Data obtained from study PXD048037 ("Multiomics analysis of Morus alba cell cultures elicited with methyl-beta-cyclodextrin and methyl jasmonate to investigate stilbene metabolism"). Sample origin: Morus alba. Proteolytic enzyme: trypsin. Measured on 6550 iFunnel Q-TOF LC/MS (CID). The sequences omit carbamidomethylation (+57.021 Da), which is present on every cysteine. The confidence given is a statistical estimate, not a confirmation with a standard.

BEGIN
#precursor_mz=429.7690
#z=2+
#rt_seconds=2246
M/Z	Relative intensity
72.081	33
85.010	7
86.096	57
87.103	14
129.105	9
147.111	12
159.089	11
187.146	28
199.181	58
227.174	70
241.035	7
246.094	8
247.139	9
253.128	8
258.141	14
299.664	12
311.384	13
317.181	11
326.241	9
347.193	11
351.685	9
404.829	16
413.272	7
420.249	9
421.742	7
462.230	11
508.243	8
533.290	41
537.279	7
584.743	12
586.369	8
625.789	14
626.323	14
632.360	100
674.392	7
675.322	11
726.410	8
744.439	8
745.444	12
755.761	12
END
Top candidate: LLVSVAEK
Posterior probability: 0.99
Elemental formula: C39H71N9O12 | Theoretical neutral mass: 857.5222 Da | Intensity explained: 59% | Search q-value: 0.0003 | Protein match: Putative carboxylesterase 2 (L484_000582, W9T229) | Precursor neutral mass: 857.523 Da
Peak identities:
632.360 → y6
227.174 → b2
199.181 → a2
86.096 → L/I immonium
533.290 → y5
72.081 → V immonium
258.141 → y2-H2O
147.111 → y1
745.444 → y7
347.193 → y3
326.241 → b3
413.272 → b4